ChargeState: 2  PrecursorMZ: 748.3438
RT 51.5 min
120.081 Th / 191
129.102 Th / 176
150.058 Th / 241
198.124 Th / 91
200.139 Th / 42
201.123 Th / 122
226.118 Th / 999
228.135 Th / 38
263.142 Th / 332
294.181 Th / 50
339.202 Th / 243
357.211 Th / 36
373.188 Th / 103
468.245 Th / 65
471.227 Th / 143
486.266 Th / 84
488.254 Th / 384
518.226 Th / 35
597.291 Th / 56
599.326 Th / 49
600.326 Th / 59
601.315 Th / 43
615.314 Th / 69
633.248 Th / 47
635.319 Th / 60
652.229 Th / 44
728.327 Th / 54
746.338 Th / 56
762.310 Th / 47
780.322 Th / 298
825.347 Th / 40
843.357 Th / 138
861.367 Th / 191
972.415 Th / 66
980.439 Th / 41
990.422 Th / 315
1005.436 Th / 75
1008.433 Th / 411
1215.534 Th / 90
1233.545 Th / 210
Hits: {"EVKEEMDFPQLM": "99%"}
Explained intensity: 79%; Backbone bonds with an ion: 6 of 11; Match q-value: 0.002; Organism: Homo sapiens; Precursor neutral mass: 1494.673 Da
Marked peaks: [(226.118, "int. PQ"), (1008.433, "b(8)"), (488.254, "y(4)"), (263.142, "y(2)"), (990.422, "b(8)-H2O"), (339.202, "b(3)-H2O"), (150.058, "y(1)"), (1233.545, "b(10)"), (861.367, "b(7)"), (120.081, "immonium F"), (471.227, "y(4)-NH3"), (843.357, "b(7)-H2O"), (201.123, "a(2)"), (373.188, "y(3)-H2O"), (198.124, "int. PQ-CO"), (1215.534, "b(10)-H2O"), (468.245, "b(4)-H2O"), (635.319, "y(5)"), (597.291, "b(5)-H2O"), (746.338, "b(6)"), (728.327, "b(6)-H2O"), (980.439, "a(8)"), (357.211, "b(3)"), (518.226, "int. KEEM")]

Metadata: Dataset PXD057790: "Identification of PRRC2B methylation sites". The sample derives from Homo sapiens. The sample: strain: HEK 293T; extract: chymotrypsin digest. Digest: chymotrypsin. Peptides were fragmented with HCD and the spectra were recorded on Q Exactive.